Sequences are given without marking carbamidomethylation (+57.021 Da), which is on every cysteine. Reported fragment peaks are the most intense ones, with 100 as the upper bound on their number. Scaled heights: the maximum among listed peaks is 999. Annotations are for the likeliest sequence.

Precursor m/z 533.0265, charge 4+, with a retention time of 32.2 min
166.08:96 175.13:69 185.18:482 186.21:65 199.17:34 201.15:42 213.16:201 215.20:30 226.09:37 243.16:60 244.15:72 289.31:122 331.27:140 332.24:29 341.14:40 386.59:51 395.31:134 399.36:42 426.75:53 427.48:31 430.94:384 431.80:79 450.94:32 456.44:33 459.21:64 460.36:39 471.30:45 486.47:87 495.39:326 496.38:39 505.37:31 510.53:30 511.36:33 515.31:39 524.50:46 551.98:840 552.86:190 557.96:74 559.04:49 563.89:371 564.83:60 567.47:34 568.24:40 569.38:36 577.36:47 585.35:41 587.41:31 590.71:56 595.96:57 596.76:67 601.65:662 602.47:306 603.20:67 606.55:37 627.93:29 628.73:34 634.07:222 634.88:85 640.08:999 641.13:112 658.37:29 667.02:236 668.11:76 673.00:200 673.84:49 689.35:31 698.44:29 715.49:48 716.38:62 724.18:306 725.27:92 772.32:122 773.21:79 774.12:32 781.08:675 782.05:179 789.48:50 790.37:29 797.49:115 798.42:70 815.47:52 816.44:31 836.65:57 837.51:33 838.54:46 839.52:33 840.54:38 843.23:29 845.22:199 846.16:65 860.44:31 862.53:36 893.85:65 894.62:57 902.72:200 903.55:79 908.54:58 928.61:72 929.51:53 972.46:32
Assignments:
  175.13 y1
  331.27 y2
  166.08 y2^2
  577.36 y4
  289.31 y4^2
  789.48 y6
  860.44 y7
  430.94 y7^2
  495.39 y8^2
  551.98 y9^2
  601.65 y10^2
  667.02 y11^2
  724.18 y12^2
  781.08 y13^2
  845.22 y14^2
  563.89 y14^3
  902.72 y15^2
  640.08 y16^3
  673.00 y17^3
  213.16 b2
  797.49 b7
  928.61 b8
  185.18 a2
  395.31 y6^2 or y10-H2O^3
  790.37 y6+i
  798.42 b7+i
  929.51 b8+i
Peptide call: LVLDKNNMVIEAPDMDRR
Certainty: very strong
Mods: none
Elemental formula: C89H153N27O29S2
Monoisotopic mass: 2128.0769 Da
Precursor error: +0.0 ppm
Intensity explained: 62%
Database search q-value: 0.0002
Observed mass: 2128.077 Da

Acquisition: The sample: organism: enrichment culture (Acetobacterium wieringae and Comamonas sp.); material: cells; medium: H2/bicarbonate minimal medium; treatment: isoprene; time: 10 days. Proteins were proteolysed with trypsin. Acquisition details: instrument Orbitrap Fusion Lumos, fragmentation HCD. Fragment tolerance: 0.5 m/z.